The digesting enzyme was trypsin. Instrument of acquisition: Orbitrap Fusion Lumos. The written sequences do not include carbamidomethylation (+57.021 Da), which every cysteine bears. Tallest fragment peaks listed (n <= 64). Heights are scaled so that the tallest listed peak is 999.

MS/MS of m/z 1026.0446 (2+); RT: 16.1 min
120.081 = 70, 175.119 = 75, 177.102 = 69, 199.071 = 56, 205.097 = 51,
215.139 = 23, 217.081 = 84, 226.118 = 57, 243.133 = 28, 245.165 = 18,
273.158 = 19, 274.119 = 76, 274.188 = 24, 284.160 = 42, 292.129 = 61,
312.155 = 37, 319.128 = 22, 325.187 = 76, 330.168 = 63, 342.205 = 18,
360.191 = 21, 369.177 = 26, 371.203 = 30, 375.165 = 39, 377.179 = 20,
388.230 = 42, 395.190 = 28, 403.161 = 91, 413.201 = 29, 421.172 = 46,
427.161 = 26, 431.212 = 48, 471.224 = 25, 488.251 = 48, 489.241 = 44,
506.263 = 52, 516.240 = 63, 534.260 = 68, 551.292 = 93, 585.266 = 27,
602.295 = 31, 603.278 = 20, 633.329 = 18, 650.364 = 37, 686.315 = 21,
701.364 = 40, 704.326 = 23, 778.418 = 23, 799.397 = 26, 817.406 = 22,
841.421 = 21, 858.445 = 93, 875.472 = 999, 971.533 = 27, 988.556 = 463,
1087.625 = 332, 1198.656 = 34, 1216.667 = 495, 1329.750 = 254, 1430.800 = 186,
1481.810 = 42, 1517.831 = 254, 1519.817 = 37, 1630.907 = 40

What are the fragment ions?
y1 at 175.119 | y2 at 274.188 | y3 at 388.230 | y4 at 551.292 | y5 at 650.364 | y6 at 778.418 | y7 at 875.472 | y8 at 988.556 | y9 at 1087.625 | y10 at 1216.667 | y11 at 1329.750 | y12 at 1430.800 | y13 at 1517.831 | y14 at 1630.907 | b2 at 205.097 | b3 at 292.129 | b4 at 421.172 | b5 at 534.260 | y3-NH3 at 371.203 | y5-NH3 at 633.329 | y7-NH3 at 858.445 | y8-NH3 at 971.533 | y10-H2O at 1198.656 | b3-H2O at 274.119 | b4-H2O at 403.161 | b5-H2O at 516.240 | b6-H2O at 603.278 | b7-H2O at 704.326 | b8-H2O at 817.406 | a2 at 177.102 | a5 at 506.263 | int. SE-H2O at 199.071 | int. TL at 215.139 | int. SE at 217.081 | int. PQ at 226.118 | int. EL at 243.133 | int. SEL-H2O at 312.155 | int. PQV at 325.187 | int. SEL at 330.168 | int. LEV at 342.205 | int. VYN at 377.179 | int. ELST at 431.212 | int. PQVY at 488.251 | int. PQVYN at 602.295 | int. PQVYNV at 701.364 | imm(F) at 120.081

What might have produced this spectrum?
#1 GFSELSTLEVLPQVYNVR	0.99

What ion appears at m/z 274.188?
m/z 274.188 is identified as y2, representing the last 2 residues (VR), charge 1+.

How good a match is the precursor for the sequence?
Theory gives m/z 1026.0440; the error is then +0.6 ppm.

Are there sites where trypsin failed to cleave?
Missed sites: 0.

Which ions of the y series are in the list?
y1, y2, y3, y4, y5, y6, y7, y8, y9, y10, y11, y12, y13 and y14.